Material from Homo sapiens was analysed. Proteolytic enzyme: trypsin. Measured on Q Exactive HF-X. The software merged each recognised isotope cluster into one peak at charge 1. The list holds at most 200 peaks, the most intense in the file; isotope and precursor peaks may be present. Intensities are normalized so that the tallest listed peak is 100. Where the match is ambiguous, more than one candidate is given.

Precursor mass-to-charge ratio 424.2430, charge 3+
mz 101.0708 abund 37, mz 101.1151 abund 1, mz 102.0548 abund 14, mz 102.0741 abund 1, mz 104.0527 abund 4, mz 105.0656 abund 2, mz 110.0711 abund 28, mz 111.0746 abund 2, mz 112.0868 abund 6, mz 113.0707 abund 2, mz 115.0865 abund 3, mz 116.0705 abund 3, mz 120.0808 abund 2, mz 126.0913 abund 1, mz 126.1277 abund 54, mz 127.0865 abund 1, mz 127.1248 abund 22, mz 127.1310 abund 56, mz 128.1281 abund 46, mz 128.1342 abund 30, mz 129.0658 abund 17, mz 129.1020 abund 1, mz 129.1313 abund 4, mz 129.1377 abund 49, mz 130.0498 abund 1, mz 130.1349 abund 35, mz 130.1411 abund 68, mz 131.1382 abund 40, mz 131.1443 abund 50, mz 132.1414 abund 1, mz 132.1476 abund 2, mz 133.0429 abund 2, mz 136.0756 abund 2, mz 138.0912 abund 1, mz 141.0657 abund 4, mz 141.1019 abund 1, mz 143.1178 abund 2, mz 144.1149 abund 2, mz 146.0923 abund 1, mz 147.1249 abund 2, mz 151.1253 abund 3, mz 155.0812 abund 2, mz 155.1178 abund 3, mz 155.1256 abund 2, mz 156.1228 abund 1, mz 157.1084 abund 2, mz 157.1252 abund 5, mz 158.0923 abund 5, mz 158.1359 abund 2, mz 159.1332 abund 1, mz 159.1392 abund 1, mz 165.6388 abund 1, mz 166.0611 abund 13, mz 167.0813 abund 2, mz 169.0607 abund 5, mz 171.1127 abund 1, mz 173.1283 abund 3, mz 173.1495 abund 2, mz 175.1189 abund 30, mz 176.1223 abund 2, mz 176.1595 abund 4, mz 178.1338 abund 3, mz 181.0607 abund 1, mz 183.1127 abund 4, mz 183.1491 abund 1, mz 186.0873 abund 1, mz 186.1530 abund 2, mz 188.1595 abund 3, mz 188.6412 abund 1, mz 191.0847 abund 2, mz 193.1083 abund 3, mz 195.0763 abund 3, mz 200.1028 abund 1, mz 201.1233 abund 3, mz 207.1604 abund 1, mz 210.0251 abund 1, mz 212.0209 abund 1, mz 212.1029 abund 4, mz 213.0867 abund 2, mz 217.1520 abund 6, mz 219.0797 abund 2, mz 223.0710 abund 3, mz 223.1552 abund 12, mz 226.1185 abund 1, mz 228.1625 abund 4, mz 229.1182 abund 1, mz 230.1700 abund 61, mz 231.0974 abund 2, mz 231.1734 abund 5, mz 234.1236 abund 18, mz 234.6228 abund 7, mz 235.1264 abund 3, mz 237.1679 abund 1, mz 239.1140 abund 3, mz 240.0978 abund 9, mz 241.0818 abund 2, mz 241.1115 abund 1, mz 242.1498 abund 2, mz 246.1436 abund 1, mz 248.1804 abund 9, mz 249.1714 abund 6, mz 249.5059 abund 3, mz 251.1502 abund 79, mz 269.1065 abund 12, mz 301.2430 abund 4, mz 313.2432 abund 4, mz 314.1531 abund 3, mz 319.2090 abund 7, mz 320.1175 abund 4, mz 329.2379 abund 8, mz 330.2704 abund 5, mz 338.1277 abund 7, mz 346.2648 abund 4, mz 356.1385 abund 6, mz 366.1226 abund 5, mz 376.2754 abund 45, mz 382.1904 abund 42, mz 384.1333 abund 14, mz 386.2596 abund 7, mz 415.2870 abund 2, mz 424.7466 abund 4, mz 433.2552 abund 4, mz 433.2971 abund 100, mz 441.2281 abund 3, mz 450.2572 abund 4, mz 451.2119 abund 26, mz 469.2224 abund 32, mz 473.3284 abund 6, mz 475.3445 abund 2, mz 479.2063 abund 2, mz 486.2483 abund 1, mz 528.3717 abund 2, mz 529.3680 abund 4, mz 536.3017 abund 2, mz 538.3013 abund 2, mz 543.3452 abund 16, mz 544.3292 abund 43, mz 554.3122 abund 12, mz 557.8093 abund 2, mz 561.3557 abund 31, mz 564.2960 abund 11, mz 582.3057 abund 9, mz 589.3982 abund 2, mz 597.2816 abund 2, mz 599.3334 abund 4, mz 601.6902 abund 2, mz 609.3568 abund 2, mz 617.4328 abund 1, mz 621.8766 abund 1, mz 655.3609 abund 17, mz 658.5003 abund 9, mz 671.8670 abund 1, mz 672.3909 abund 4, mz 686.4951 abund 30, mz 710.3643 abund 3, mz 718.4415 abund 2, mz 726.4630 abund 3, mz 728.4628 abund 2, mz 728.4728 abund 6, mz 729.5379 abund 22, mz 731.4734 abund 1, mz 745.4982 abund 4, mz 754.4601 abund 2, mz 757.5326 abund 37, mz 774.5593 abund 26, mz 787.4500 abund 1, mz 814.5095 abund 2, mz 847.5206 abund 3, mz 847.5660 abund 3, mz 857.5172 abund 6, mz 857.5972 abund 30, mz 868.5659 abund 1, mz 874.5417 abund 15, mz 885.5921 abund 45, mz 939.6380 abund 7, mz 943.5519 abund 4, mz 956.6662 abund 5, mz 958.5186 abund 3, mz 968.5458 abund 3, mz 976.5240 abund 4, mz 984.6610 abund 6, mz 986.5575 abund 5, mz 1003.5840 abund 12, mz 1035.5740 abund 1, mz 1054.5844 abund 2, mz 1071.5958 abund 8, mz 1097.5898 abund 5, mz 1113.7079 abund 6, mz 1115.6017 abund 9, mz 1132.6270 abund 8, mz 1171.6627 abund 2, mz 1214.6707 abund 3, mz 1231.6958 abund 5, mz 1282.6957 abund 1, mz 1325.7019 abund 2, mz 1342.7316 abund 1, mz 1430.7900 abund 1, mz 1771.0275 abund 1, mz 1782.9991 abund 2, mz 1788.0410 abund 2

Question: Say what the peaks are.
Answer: 376.2754 = y1, 188.6412 = y1 2+, 433.2971 = y2, 217.1520 = y2 2+, 561.3557 = y3, 251.1502 = b2, 382.1904 = b3, 469.2224 = b4, 582.3057 = b5, 710.3643 = b6, 415.2870 = y2-H2O, 543.3452 = y3-H2O, 544.3292 = y3-NH3, 672.3909 = y4-NH3, 451.2119 = b4-H2O, 564.2960 = b5-H2O, 223.1552 = a2, 441.2281 = a4, 554.3122 = a5, 338.1277 = internal HMS-H2O, 356.1385 = internal HMS, 101.0708 = Q immonium, 104.0527 = M immonium, 110.0711 = H immonium, 230.1700 = intact tag, 126.1277 = reporter, 127.1248 = reporter, 127.1310 = reporter, 128.1281 = reporter, 128.1342 = reporter, 129.1313 = reporter, 129.1377 = reporter, 130.1349 = reporter, 130.1411 = reporter, 131.1382 = reporter, 131.1443 = reporter, 102.0741 = Q immonium isotope, 111.0746 = H immonium isotope, 132.1414 = reporter isotope, 132.1476 = reporter isotope, 231.1734 = intact tag isotope

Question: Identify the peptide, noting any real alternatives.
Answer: LHMSLQQGK[+229.1629] - 0.99